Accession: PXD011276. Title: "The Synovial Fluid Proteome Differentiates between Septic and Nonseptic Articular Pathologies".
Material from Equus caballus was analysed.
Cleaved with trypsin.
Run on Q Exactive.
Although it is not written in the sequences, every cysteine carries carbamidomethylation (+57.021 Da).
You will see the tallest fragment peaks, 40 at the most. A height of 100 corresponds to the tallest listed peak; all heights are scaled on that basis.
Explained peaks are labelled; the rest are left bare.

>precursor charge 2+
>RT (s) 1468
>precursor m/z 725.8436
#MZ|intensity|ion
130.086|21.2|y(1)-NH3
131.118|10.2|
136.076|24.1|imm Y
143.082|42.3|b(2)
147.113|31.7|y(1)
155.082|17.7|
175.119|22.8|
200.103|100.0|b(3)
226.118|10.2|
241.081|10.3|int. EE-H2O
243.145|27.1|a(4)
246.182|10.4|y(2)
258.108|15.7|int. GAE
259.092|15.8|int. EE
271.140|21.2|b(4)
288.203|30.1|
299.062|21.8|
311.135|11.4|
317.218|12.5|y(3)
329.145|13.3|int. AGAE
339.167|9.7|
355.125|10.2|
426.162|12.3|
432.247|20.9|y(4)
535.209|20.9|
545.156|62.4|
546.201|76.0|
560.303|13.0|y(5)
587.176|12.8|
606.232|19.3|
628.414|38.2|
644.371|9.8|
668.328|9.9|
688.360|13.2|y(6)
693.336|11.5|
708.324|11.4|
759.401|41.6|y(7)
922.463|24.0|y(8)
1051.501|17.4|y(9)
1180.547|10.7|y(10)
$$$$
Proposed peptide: AAGAEEYAQQDAVK (confidence 99%)
Calculated monoisotopic mass: 1449.6736 Da
Precursor error: -0.6 ppm
Matched intensity: 53%
Cleavages seen: 12 of 13
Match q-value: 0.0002
Taxon: Equus caballus
Order taken from the database: none